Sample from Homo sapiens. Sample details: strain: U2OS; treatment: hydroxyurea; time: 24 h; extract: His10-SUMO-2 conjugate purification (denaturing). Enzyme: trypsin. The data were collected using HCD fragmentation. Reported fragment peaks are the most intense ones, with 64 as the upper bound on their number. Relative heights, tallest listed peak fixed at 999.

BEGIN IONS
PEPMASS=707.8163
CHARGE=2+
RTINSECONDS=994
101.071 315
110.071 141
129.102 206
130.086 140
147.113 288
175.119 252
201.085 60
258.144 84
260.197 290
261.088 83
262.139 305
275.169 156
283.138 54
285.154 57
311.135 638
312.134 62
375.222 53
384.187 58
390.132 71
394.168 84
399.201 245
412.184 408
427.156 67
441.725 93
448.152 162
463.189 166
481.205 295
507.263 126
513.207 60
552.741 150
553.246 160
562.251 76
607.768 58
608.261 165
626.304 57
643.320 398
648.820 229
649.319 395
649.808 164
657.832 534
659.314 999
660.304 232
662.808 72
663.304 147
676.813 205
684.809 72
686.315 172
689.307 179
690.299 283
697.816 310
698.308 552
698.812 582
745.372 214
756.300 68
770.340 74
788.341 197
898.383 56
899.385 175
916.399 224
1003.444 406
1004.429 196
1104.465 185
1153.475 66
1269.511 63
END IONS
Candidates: {"[Gln->pyro-Glu]-QAQTSQEPYHDK": "secure"}
Mods: cyclisation to pyroglutamate on the N-terminus; Formula: C60H87N17O23; Theoretical neutral mass: 1413.6161 Da; Precursor mass error: +1.4 ppm; Explained intensity: 49%; Cleavages seen: 8 of 11; Protein's organism: Homo sapiens
Assigned peaks:
- y5, 659.314
- b3, 311.135
- parent-H2O^2, 698.812
- b4, 412.184
- y8, 1003.444
- immonium Q, 101.071
- y2, 262.139
- b5-H2O, 481.205
- y1, 147.113
- y3, 399.201
- y7, 916.399
- y1-H2O, 129.102
- y7-NH3, 899.385
- y10-NH3^2, 608.261
- y9^2 iso1, 553.246
- y9^2, 552.741
- immonium H, 110.071
- y1-NH3, 130.086
- b4-H2O, 394.168
- y4, 562.251
- y6-H2O, 770.340
- b10, 1153.475
- internal PYHD, 513.207
- y10-H2O^2, 607.768
- a4, 384.187
- a3, 283.138